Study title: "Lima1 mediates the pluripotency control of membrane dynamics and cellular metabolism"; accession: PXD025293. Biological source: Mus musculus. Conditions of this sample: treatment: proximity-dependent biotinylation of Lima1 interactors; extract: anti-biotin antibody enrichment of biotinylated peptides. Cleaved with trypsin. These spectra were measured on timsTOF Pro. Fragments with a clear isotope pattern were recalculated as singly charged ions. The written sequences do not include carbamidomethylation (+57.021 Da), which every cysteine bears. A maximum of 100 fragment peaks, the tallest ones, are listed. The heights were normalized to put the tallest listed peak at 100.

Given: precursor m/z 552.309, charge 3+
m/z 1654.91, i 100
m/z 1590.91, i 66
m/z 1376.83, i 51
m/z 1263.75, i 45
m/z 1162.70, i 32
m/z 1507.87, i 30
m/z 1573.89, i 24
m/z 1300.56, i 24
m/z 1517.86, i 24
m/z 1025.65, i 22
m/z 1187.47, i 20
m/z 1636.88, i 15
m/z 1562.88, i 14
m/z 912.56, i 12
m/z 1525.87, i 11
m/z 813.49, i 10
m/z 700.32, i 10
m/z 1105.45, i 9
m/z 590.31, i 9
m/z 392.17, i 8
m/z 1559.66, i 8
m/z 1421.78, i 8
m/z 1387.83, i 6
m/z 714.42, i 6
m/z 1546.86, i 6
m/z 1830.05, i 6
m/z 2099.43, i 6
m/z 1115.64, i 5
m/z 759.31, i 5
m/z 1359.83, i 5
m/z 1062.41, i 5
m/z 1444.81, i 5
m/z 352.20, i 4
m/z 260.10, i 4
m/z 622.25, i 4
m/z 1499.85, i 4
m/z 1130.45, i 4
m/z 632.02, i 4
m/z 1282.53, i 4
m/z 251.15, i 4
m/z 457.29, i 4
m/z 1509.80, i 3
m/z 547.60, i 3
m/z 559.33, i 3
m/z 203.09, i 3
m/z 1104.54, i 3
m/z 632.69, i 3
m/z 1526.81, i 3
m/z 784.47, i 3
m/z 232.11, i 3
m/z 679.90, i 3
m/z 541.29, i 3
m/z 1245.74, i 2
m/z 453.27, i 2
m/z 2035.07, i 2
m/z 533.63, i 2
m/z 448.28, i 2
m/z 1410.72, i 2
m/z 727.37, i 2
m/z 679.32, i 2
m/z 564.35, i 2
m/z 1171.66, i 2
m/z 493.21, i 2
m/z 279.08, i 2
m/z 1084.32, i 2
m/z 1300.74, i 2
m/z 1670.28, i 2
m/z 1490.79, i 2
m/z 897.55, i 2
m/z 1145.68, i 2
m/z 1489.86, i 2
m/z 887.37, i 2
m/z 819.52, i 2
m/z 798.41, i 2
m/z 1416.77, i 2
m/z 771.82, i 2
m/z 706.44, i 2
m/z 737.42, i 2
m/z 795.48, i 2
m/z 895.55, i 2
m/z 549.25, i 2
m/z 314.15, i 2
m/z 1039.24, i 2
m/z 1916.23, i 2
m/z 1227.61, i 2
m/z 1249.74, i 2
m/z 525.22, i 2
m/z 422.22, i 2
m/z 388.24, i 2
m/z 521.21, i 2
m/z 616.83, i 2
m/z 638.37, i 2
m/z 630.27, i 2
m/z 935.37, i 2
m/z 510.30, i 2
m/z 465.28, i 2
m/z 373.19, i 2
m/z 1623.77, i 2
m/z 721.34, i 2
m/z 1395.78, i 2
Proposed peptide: M[Oxidation]MLTHLVVRPGLGSK, probability 75% or MM[Oxidation]LTHLVVRPGLGSK, probability 25%
The peaks do not settle the modification site.
Precursor neutral mass: 1653.905 Da
Ions assigned (best match): 279.08: b2 | 352.20: internal LTH | 392.17: b3 | 465.28: internal LTHL | 493.21: b4 | 541.29: y6-NH3 | 630.27: b5 | 714.42: y7 | 795.48: y8-H2O | 813.49: y8 | 912.56: y9 | 1025.65: y10 | 1145.68: y11-NH3 | 1162.70: y11 | 1245.74: y12-H2O | 1263.75: y12 | 1376.83: y13 | 1421.78: b13 | 1444.81: b14-CH4SO | 1489.86: y14-H2O | 1490.79: b14-H2O | 1507.87: y14 | 1654.91: p